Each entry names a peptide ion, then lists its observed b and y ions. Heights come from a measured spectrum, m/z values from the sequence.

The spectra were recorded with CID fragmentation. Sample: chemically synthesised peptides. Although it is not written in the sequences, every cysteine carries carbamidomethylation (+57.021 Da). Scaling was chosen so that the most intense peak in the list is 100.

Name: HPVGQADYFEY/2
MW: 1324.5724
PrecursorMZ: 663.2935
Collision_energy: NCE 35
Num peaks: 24
182.081 1 y1+
235.119 2 b2+
260.137 1 b5++
311.124 6 y2+
334.187 2 b3+
353.169 1 b7++
391.209 1 b4+
434.701 4 b8++
458.192 8 y3+
508.235 18 b9++
519.267 3 b5+
572.757 100 b10++
590.305 4 b6+
621.255 6 y4+
705.331 6 b7+
736.282 2 y5+
807.320 1 y6+
868.395 23 b8+
935.378 1 y7+
992.400 1 y8+
1015.463 25 b9+
1091.468 1 y9+
1144.506 23 b10+
1188.521 1 y10+

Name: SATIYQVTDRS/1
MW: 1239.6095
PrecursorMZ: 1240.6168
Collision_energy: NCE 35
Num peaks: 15
373.208 1 b4+
377.178 2 y3+
478.226 1 y4+
536.271 1 b5+
577.294 3 y5+
664.330 2 b6+
705.353 2 y6+
763.398 7 b7+
864.446 1 b8+
868.416 4 y7+
979.473 1 b9+
981.500 5 y8+
1082.548 6 y9+
1135.574 48 b10+
1153.585 100 y10+

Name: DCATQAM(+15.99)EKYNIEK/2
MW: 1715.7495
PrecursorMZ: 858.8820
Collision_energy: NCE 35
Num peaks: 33
276.065 11 b2+
276.155 11 y2+
347.102 5 b3+
389.239 7 y3+
448.150 7 b4+
462.245 1 y7++
503.282 13 y4+
526.213 1 b9++
571.282 1 y9++
576.208 4 b5+
635.311 4 y10++
647.245 11 b6+
664.766 4 b11++
666.346 27 y5+
685.835 28 y11++
721.308 32 b12++
721.353 32 y12++
785.829 4 b13++
794.281 36 b7+
794.441 36 y6+
801.369 100 y13++
923.323 23 b8+
923.483 23 y7+
1051.418 4 b9+
1070.519 19 y8+
1141.556 34 y9+
1214.482 10 b10+
1269.614 11 y10+
1328.525 9 b11+
1370.662 8 y11+
1441.609 22 b12+
1441.699 22 y12+
1570.651 10 b13+

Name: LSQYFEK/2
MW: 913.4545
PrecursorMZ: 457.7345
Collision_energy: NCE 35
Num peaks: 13
147.113 4 y1+
201.123 29 b2+
276.155 5 y2+
329.182 3 b3+
357.676 15 y5++
401.193 5 y6++
423.224 10 y3+
492.245 4 b4+
586.287 44 y4+
639.314 3 b5+
714.346 100 y5+
768.356 7 b6+
801.378 54 y6+

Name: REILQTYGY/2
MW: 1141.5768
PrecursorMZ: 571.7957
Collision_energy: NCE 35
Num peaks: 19
182.081 13 y1+
239.103 48 y2+
286.151 2 b2+
320.692 1 b5++
371.216 2 b6++
399.235 10 b3+
402.166 24 y3+
452.748 4 b7++
481.259 21 b8++
503.214 48 y4+
512.319 26 b4+
631.272 18 y5+
640.378 61 b5+
741.425 39 b6+
744.356 9 y6+
857.440 2 y7+
904.489 100 b7+
961.510 43 b8+
986.483 1 y8+